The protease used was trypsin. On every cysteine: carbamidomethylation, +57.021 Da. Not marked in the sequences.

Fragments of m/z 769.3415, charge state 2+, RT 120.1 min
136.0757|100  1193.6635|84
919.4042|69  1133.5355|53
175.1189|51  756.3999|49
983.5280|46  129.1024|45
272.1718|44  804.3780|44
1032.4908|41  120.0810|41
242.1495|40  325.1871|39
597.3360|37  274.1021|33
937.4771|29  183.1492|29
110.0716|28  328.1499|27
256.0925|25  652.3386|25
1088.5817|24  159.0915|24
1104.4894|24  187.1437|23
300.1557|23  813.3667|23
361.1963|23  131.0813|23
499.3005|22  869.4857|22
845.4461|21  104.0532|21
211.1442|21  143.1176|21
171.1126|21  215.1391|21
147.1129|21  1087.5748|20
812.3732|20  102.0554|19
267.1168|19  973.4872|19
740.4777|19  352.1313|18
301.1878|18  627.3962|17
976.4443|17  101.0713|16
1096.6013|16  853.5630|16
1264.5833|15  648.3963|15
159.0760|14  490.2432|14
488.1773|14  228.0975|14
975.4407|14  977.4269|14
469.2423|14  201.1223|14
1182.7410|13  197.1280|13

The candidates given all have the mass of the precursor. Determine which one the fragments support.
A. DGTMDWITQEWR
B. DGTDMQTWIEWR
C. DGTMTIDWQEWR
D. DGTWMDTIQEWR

The answer is C, DGTMTIDWQEWR. Matched b and y ions by option: 6 for A, 5 for B, 9 for C and 5 for D.

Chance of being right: 99%
Peak labels:
imm(Q) 101.0713
imm(E) 102.0554
imm(M) 104.0532
imm(W) 159.0915
y1 175.1189
b3-H2O 256.0925
b3 274.1021
y2 361.1963
b5-H2O 488.1773
y3 490.2432
y5 804.3780
y6 919.4042
y7 1032.4908
y8 1133.5355
y9 1264.5833
Likely co-fragmented peptide: EYRPSLVLELGAYCGYSAVR, charge 3, m/z 768.39; its peaks: y6 652.3386, y7 812.3732, b7 845.4461, y8 975.4407, b9 1087.5748